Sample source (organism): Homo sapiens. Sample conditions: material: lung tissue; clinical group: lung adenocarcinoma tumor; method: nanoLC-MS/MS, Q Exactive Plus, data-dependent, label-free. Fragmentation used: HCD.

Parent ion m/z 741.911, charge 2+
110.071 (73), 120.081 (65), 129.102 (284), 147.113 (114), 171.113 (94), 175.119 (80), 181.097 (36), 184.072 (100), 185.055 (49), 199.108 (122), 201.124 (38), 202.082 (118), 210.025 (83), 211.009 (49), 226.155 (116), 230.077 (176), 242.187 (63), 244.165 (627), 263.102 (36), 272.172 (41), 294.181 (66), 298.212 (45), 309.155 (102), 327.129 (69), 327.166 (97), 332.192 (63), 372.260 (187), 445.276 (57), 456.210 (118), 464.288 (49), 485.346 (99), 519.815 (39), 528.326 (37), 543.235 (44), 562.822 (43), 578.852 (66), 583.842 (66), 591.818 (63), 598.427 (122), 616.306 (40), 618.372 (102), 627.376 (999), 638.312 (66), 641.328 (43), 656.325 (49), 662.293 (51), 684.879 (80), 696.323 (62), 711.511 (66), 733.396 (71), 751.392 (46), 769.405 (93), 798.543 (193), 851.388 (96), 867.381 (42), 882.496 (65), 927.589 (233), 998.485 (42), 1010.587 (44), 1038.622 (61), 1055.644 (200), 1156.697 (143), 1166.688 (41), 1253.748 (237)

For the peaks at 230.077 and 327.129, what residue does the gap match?
That is a gap of 97.052, so it matches proline (P) (residue mass 97.053).

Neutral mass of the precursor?
The neutral mass is 1481.807 Da, from (m/z − 1.00728) × 2.

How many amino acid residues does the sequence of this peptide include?
A total of 13 residues.

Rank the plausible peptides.
  NDPTQESIILKPK	0.99

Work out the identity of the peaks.
129.102 y(1)-H2O, 147.113 y(1), 171.113 PT-CO internal, 181.097 PT-H2O internal, 199.108 PT internal, 201.124 SI internal, 202.082 a(2), 226.155 y(2)-H2O, 230.077 b(2), 242.187 LK internal, 244.165 y(2), 309.155 PTQ-H2O internal, 327.129 b(3), 327.166 PTQ internal, 372.260 y(3), 456.210 PTQE internal, 485.346 y(4), 519.815 y(9)-NH3++, 528.326 y(9)++, 578.852 y(10)++, 598.427 y(5), 618.372 y(11)-H2O++, 627.376 y(11)++, 656.325 PTQESI internal, 711.511 y(6), 733.396 parent-NH3++, 798.543 y(7), 867.381 b(8)-H2O, 927.589 y(8), 998.485 b(9), 1038.622 y(9)-NH3, 1055.644 y(9), 1156.697 y(10), 1253.748 y(11)

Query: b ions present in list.
b2, b3 and b9.

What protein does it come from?
Cadherin-1 (CDH1, P12830), residues 643 to 655.

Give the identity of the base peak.
Ion: y(11)++. m/z: 627.376. Corresponds to the last 11 residues (PTQESIILKPK), charge 2+.